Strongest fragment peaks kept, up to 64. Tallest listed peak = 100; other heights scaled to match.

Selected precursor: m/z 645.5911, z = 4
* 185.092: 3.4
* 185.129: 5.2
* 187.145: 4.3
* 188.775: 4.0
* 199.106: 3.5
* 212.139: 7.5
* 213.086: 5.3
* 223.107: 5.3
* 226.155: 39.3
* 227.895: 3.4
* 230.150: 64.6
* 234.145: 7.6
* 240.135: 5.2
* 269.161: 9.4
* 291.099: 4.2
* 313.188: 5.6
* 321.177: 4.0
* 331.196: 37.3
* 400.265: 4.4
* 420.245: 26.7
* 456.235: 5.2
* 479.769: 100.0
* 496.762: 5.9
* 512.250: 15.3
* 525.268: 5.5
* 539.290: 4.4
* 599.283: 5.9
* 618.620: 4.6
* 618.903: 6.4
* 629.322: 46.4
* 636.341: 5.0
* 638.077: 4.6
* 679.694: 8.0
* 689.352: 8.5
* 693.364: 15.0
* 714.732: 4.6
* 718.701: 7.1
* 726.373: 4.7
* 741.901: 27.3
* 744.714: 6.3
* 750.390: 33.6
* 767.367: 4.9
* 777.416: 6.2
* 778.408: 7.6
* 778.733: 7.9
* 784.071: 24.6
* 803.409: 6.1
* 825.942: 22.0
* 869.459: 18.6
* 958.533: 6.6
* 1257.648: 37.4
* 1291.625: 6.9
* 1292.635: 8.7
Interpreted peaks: y2 at 234.145, y3 at 321.177, y4 at 420.245, y7 at 689.352, y9 at 958.533, y9++ at 479.769, y12 at 1257.648, y12++ at 629.322, y13++ at 693.364, y14++ at 741.901, y15++ at 777.416, y16++ at 825.942, y17++ at 869.459, y20+++ at 679.694, y22+++ at 750.390, y23+++ at 784.071, b2 at 230.150, b3 at 331.196, b2-H2O at 212.139, b3-H2O at 313.188, b5-H2O at 525.268, b9-H2O++ at 456.235, internal SP at 185.092, internal TP at 199.106, internal PD at 213.086, internal PK at 226.155, internal PDGNK at 512.250
Shortlist:
1. TKTPDGNKSPAPKPSDLRPGDVSSK	99%
Modifications: none; Calculated monoisotopic mass: 2578.3351 Da; Share of listed intensity explained: 80%; From protein: Caldesmon (CALD1, Q05682); Protein's organism: Homo sapiens; Measured neutral mass: 2578.335 Da

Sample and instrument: Sample origin: Homo sapiens. Conditions of this sample: material: saphenous vein tissue; clinical group: varicose vein; extract: 0.5 M NaCl extract. The fragments were produced by HCD.